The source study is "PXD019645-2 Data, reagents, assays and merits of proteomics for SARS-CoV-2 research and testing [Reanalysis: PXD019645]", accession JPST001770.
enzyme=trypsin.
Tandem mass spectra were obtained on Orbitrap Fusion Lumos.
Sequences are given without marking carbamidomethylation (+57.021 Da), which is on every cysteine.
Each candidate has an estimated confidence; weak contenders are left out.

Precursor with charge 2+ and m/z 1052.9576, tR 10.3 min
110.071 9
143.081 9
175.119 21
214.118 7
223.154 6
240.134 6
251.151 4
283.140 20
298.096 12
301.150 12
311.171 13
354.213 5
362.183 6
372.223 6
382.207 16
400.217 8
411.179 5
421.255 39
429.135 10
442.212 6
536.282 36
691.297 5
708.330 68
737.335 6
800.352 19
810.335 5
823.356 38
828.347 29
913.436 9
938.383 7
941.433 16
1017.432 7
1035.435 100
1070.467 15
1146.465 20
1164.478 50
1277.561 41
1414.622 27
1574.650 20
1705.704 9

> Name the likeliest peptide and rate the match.
AAASVMCHIEPDDGDDFVR
How sure: near certain, 99%
Not ruled out: none

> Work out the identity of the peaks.
  1035.435 y9
  708.330 y6
  1164.478 y10
  1277.561 y11
  421.255 y3
  823.356 y7
  536.282 y4
  828.347 b8
  1414.622 y12
  175.119 y1
  1574.650 y13
  1146.465 y10-H2O
  283.140 b4-H2O
  800.352 a8
  382.207 b5-H2O
  941.433 b9
  1070.467 b10
  301.150 b4
  298.096 int(CH)
  429.135 int(MCH)
  1705.704 y14
  913.436 a9
  143.081 b2
  110.071 H immonium
  400.217 b5
  1017.432 y18 2+
  214.118 b3
  938.383 y8
  372.223 a5
  223.154 int(HI-CO)
  411.179 int(CHI)
  810.335 b8-H2O
  251.151 int(HI)